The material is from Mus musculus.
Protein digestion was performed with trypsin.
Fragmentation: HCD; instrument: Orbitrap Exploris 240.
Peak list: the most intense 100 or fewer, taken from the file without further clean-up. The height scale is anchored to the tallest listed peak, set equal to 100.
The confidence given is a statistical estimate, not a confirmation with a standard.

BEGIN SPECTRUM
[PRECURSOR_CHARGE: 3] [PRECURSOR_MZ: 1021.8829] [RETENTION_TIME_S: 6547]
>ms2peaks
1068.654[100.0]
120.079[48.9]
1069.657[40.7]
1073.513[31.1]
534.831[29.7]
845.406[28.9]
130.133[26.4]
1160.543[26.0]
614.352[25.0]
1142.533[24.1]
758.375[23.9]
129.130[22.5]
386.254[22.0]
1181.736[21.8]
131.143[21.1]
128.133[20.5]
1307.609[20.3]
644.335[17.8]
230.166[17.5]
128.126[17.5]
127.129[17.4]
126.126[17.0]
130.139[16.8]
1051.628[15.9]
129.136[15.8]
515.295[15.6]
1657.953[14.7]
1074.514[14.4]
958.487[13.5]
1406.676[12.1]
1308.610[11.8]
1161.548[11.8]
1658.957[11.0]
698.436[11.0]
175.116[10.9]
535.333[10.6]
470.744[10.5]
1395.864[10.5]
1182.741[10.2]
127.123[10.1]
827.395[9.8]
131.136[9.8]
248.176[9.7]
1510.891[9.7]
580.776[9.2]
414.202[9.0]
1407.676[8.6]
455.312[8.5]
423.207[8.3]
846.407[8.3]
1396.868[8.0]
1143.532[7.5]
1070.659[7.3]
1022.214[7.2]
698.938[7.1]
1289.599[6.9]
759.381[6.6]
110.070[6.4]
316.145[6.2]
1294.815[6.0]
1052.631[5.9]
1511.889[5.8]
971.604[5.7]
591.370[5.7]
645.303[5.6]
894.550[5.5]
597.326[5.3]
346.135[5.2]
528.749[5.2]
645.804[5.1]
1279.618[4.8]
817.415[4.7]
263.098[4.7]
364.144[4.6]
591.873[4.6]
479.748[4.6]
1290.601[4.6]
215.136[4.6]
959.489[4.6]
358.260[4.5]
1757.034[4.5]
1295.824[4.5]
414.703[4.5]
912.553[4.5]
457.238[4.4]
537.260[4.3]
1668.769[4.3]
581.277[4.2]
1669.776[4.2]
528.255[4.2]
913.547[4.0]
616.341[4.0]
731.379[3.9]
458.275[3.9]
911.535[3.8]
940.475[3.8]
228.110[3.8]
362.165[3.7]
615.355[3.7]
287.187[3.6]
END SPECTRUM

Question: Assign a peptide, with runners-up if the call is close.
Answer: (+229.16)-GVEENSLDSFVFDTLIPK(+229.16)PITQR [99%]

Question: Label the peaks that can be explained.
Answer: Imm-F = 120.079, tag reporter = 126.126, tag reporter = 127.123, tag reporter = 127.129, tag reporter = 128.126, tag reporter = 128.133, tag reporter = 129.130, tag reporter = 129.136, tag reporter = 130.133, tag reporter = 130.139, tag reporter = 131.136, tag reporter = 131.143, y1 = 175.116, internal TL = 215.136, intact tag = 230.166, internal FD = 263.098, b1 = 287.187, internal SLD = 316.145, internal FDT-H2O = 346.135, a2 = 358.260, internal VFD = 362.165, internal FDT = 364.144, b2 = 386.254, internal PK(+229.16) = 455.312, b3 = 515.295, y7^2 = 534.831, y7^2 13C = 535.333, y8^2 = 591.370, y8^2 13C = 591.873, y5-NH3 = 597.326, y5 = 614.352, y5 13C = 615.355, a4 = 616.341, b4 = 644.335, y10^2 = 698.436, y10^2 13C = 698.938, b5 = 758.375, b5 13C = 759.381, a6 = 817.415, b6-H2O = 827.395, b6 = 845.406, b6 13C = 846.407, internal PK(+229.16)PITQ = 894.550, b7-H2O = 940.475, b7 = 958.487, b7 13C = 959.489, y6 = 971.604, y7-NH3 = 1051.628, y7-NH3 13C = 1052.631, y7 = 1068.654, y7 13C = 1069.657, y7 13C2 = 1070.659, b8 = 1073.513, b8 13C = 1074.514, b9-H2O = 1142.533, b9-H2O 13C = 1143.532, b9 = 1160.543, b9 13C = 1161.548, y8 = 1181.736, y8 13C = 1182.741, a10 = 1279.618, b10-H2O = 1289.599, b10-H2O 13C = 1290.601, y9 = 1294.815, y9 13C = 1295.824, b10 = 1307.609, b10 13C = 1308.610, y10 = 1395.864, y10 13C = 1396.868, b11 = 1406.676, b11 13C = 1407.676, y11 = 1510.891, y11 13C = 1511.889, y12 = 1657.953, y12 13C = 1658.957, b13 = 1668.769, b13 13C = 1669.776, y13 = 1757.034